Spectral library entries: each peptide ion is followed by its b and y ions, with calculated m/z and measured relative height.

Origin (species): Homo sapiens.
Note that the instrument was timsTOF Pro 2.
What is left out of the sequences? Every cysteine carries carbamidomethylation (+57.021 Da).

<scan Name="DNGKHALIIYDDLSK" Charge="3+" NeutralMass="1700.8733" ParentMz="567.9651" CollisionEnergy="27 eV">
<peak_list>
<p m_z="462.256" intensity="10000" annotation="y4+"/>
<p m_z="425.233" intensity="9072" annotation="b8++"/>
<p m_z="644.351" intensity="8042" annotation="y11++"/>
<p m_z="368.690" intensity="7114" annotation="b7++"/>
<p m_z="740.346" intensity="5981" annotation="y6+"/>
<p m_z="563.306" intensity="5566" annotation="b10++"/>
<p m_z="853.430" intensity="5259" annotation="y7+"/>
<p m_z="849.458" intensity="5156" annotation="b8+"/>
<p m_z="623.290" intensity="4124" annotation="b6+"/>
<p m_z="312.148" intensity="3918" annotation="b6++"/>
<p m_z="1079.598" intensity="3093" annotation="y9+"/>
<p m_z="347.229" intensity="2783" annotation="y3+"/>
<p m_z="678.333" intensity="2578" annotation="b12++"/>
<p m_z="481.775" intensity="2371" annotation="b9++"/>
<p m_z="736.909" intensity="2371" annotation="y13++"/>
<p m_z="736.374" intensity="2166" annotation="b7+"/>
<p m_z="966.514" intensity="2166" annotation="y8+"/>
<p m_z="552.253" intensity="1134" annotation="b5+"/>
<p m_z="708.398" intensity="1134" annotation="y12++"/>
<p m_z="577.283" intensity="1031" annotation="y5+"/>
</peak_list>
</scan>

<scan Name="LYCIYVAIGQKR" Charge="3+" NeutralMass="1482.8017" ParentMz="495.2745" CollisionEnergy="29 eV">
<peak_list>
<p m_z="386.245" intensity="10000" annotation="y7++"/>
<p m_z="601.378" intensity="9106" annotation="y5+"/>
<p m_z="467.777" intensity="7056" annotation="y8++"/>
<p m_z="771.484" intensity="6519" annotation="y7+"/>
<p m_z="934.547" intensity="6519" annotation="y8+"/>
<p m_z="437.185" intensity="6431" annotation="b3+"/>
<p m_z="672.415" intensity="6069" annotation="y6+"/>
<p m_z="301.193" intensity="5713" annotation="y5++"/>
<p m_z="431.272" intensity="5713" annotation="y3+"/>
<p m_z="604.334" intensity="4375" annotation="y10++"/>
<p m_z="336.711" intensity="3660" annotation="y6++"/>
<p m_z="488.294" intensity="3660" annotation="y4+"/>
<p m_z="277.155" intensity="3303" annotation="b2+"/>
<p m_z="1047.631" intensity="893" annotation="y9+"/>
</peak_list>
</scan>

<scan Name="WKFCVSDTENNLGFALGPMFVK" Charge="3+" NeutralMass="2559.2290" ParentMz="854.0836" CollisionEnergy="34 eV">
<peak_list>
<p m_z="678.364" intensity="10000" annotation="y6+"/>
<p m_z="1066.575" intensity="4221" annotation="y10+"/>
<p m_z="776.348" intensity="4082" annotation="b13++"/>
<p m_z="747.838" intensity="3303" annotation="b12++"/>
<p m_z="791.448" intensity="2981" annotation="y7+"/>
<p m_z="862.486" intensity="2798" annotation="y8+"/>
<p m_z="849.883" intensity="2615" annotation="b14++"/>
<p m_z="621.343" intensity="2432" annotation="y5+"/>
<p m_z="1551.690" intensity="2339" annotation="b13+"/>
<p m_z="590.333" intensity="2294" annotation="y11++"/>
<p m_z="721.349" intensity="2247" annotation="b5+"/>
<p m_z="1084.501" intensity="2156" annotation="b19++"/>
<p m_z="1009.554" intensity="2111" annotation="y9+"/>
<p m_z="524.290" intensity="2064" annotation="y4+"/>
<p m_z="533.791" intensity="2018" annotation="y10++"/>
<p m_z="622.281" intensity="1973" annotation="b4+"/>
<p m_z="691.296" intensity="1973" annotation="b11++"/>
<p m_z="1158.035" intensity="1973" annotation="b20++"/>
<p m_z="1381.584" intensity="1973" annotation="b11+"/>
<p m_z="885.401" intensity="1926" annotation="b15++"/>
<p m_z="941.943" intensity="1881" annotation="b16++"/>
<p m_z="1153.498" intensity="1790" annotation="b9+"/>
<p m_z="505.281" intensity="1743" annotation="y9++"/>
<p m_z="1267.541" intensity="1697" annotation="b10+"/>
<p m_z="920.451" intensity="1560" annotation="y17++"/>
<p m_z="704.376" intensity="1514" annotation="y13++"/>
<p m_z="1494.668" intensity="1422" annotation="b12+"/>
<p m_z="1207.569" intensity="1284" annotation="b21++"/>
<p m_z="1179.659" intensity="1055" annotation="y11+"/>
<p m_z="315.182" intensity="1009" annotation="b2+"/>
<p m_z="462.250" intensity="917" annotation="b3+"/>
<p m_z="577.253" intensity="917" annotation="b9++"/>
<p m_z="1187.582" intensity="688" annotation="y21++"/>
<p m_z="923.408" intensity="551" annotation="b7+"/>
<p m_z="634.274" intensity="504" annotation="b10++"/>
<p m_z="393.250" intensity="459" annotation="y3+"/>
<p m_z="1407.745" intensity="459" annotation="y13+"/>
<p m_z="1698.758" intensity="459" annotation="b14+"/>
</peak_list>
</scan>

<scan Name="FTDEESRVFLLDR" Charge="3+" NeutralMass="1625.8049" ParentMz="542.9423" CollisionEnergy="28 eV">
<peak_list>
<p m_z="632.338" intensity="10000" annotation="y10++"/>
<p m_z="689.852" intensity="8496" annotation="y11++"/>
<p m_z="459.780" intensity="7432" annotation="y7++"/>
<p m_z="567.817" intensity="6284" annotation="y9++"/>
<p m_z="964.437" intensity="5664" annotation="b8+"/>
<p m_z="1224.589" intensity="5132" annotation="b10+"/>
<p m_z="403.230" intensity="4778" annotation="y3+"/>
<p m_z="762.451" intensity="4778" annotation="y6+"/>
<p m_z="740.376" intensity="4424" annotation="y12++"/>
<p m_z="503.296" intensity="3098" annotation="y8++"/>
<p m_z="663.382" intensity="1770" annotation="y5+"/>
<p m_z="516.314" intensity="1062" annotation="y4+"/>
</peak_list>
</scan>

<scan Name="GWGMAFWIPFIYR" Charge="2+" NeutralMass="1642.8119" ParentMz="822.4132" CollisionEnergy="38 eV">
<peak_list>
<p m_z="695.388" intensity="10000" annotation="y5+"/>
<p m_z="503.207" intensity="9443" annotation="b5+"/>
<p m_z="994.551" intensity="8706" annotation="y7+"/>
<p m_z="598.335" intensity="8335" annotation="y4+"/>
<p m_z="1141.619" intensity="6479" annotation="y8+"/>
<p m_z="244.108" intensity="5000" annotation="b2+"/>
<p m_z="1400.718" intensity="4260" annotation="y11+"/>
<p m_z="808.472" intensity="4075" annotation="y6+"/>
<p m_z="836.355" intensity="3889" annotation="b7+"/>
<p m_z="1212.656" intensity="3704" annotation="y9+"/>
<p m_z="451.266" intensity="1852" annotation="y3+"/>
<p m_z="949.439" intensity="1852" annotation="b8+"/>
</peak_list>
</scan>

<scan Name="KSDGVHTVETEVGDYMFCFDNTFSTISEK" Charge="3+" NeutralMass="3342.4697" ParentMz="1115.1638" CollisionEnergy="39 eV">
<peak_list>
<p m_z="487.251" intensity="10000" annotation="b5+"/>
<p m_z="363.187" intensity="9067" annotation="y3+"/>
<p m_z="363.182" intensity="8398" annotation="b7++"/>
<p m_z="1595.705" intensity="7065" annotation="y13+"/>
<p m_z="824.426" intensity="6001" annotation="b8+"/>
<p m_z="527.762" intensity="5732" annotation="b10++"/>
<p m_z="874.893" intensity="5469" annotation="b16++"/>
<p m_z="577.319" intensity="5068" annotation="y5+"/>
<p m_z="1267.036" intensity="4934" annotation="b22++"/>
<p m_z="1429.120" intensity="4666" annotation="y24++"/>
<p m_z="1159.491" intensity="4133" annotation="b20++"/>
<p m_z="1491.152" intensity="3601" annotation="b26++"/>
<p m_z="948.428" intensity="3467" annotation="b17++"/>
<p m_z="1434.610" intensity="2932" annotation="b25++"/>
<p m_z="1339.649" intensity="1600" annotation="b13+"/>
<p m_z="809.373" intensity="1466" annotation="b15++"/>
<p m_z="476.271" intensity="1333" annotation="y4+"/>
<p m_z="811.420" intensity="1333" annotation="y7+"/>
<p m_z="1448.636" intensity="1333" annotation="y12+"/>
</peak_list>
</scan>